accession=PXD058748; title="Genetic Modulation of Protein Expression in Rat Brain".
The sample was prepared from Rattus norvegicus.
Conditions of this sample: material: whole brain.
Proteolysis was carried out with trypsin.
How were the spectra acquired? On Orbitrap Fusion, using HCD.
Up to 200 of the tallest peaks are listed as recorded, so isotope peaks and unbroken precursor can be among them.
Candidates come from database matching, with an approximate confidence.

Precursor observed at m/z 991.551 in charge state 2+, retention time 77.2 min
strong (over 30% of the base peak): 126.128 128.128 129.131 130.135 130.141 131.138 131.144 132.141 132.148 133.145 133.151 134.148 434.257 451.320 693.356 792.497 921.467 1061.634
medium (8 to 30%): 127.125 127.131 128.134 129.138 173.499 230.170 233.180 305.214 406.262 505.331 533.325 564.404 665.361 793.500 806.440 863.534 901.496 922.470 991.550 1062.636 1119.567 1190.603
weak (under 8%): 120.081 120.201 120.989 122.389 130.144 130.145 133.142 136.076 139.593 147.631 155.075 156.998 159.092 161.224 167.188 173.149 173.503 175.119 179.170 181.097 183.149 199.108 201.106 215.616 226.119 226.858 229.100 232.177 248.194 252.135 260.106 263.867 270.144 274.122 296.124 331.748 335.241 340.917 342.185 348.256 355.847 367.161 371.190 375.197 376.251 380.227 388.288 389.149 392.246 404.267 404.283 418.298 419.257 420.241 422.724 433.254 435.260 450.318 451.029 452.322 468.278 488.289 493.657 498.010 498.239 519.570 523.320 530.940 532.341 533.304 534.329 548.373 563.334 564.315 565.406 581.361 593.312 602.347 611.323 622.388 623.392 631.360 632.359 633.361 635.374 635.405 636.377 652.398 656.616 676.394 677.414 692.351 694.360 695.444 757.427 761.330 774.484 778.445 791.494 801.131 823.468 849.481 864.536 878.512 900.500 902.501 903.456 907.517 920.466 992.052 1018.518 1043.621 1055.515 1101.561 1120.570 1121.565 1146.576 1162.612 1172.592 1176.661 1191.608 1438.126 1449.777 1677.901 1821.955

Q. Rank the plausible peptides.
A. [TMTpro]-EVC[Carbamidomethyl]LDPTAPMIK[TMTpro], probability 99%

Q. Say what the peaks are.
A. 451.320 y1, 564.404 y2, 695.444 y3, 792.497 y4, 863.534 y5, 1061.634 y7, 1176.661 y8, 1449.777 y10, 434.257 b1, 533.325 b2, 693.356 b3, 806.440 b4, 921.467 b5, 1018.518 b6, 1119.567 b7, 1190.603 b8, 774.484 y4-H2O, 1043.621 y7-H2O, 636.377 y9-H2O²⁺, 903.456 b5-H2O, 1101.561 b7-H2O, 1172.592 b8-H2O, 406.262 a1, 505.331 a2, 665.361 a3, 778.445 a4, 1162.612 a8, 991.550 p²⁺, 181.097 internal-PT-H2O, 199.108 internal-PT, 201.106 internal-PM-CO, 229.100 internal-PM, 252.135 internal-PTA-H2O, 260.106 internal-VC[Carbamidomethyl], 270.144 internal-PTA, 274.122 internal-C[Carbamidomethyl]L, 342.185 internal-PMI, 389.149 internal-C[Carbamidomethyl]LD, 498.239 internal-PTAPM, 611.323 internal-PTAPMI, 305.214 whole tag, 126.128 reporter, 127.125 reporter, 127.131 reporter, 128.128 reporter, 128.134 reporter, 129.131 reporter, 129.138 reporter, 130.135 reporter, 130.141 reporter, 130.144 reporter, 130.145 reporter, 131.138 reporter, 131.144 reporter, 132.141 reporter, 132.148 reporter, 133.142 reporter, 133.145 reporter, 133.151 reporter, 134.148 reporter, 435.260 b1+i, 452.322 y1+i, 534.329 b2+i, 565.406 y2+i, 694.360 b3+i, 793.500 y4+i, 864.536 y5+i, 922.470 b5+i, 992.052 p²⁺+i, 1062.636 y7+i, 1120.570 b7+i, 1121.565 b7+2i, 1191.608 b8+i